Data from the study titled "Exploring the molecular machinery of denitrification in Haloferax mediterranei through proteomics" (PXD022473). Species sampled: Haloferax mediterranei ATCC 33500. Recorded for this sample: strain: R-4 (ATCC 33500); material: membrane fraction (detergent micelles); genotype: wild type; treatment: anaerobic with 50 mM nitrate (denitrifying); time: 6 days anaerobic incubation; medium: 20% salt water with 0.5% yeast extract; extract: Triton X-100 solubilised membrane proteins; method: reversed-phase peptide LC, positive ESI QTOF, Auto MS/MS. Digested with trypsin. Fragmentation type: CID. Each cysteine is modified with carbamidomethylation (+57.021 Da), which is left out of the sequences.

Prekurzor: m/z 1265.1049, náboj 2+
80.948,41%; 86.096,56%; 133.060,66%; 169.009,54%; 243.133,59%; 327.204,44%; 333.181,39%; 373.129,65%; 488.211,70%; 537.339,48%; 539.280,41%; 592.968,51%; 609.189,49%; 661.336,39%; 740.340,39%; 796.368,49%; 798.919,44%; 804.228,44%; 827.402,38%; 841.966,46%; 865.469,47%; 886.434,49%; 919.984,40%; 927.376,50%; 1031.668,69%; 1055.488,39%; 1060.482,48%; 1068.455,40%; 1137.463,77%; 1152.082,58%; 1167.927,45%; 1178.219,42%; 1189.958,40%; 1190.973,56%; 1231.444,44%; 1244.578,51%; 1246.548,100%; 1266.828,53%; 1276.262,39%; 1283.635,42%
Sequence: INATGELDEQLVWGDDLPTEGEK
Conf.: uncertain, 60%
Close rivals: none found
Explained peaks:
86.096 → immonium L/I
333.181 → y3+
796.368 → b8-H2O+
1060.482 → y10+
1246.548 → y11+
1283.635 → b12+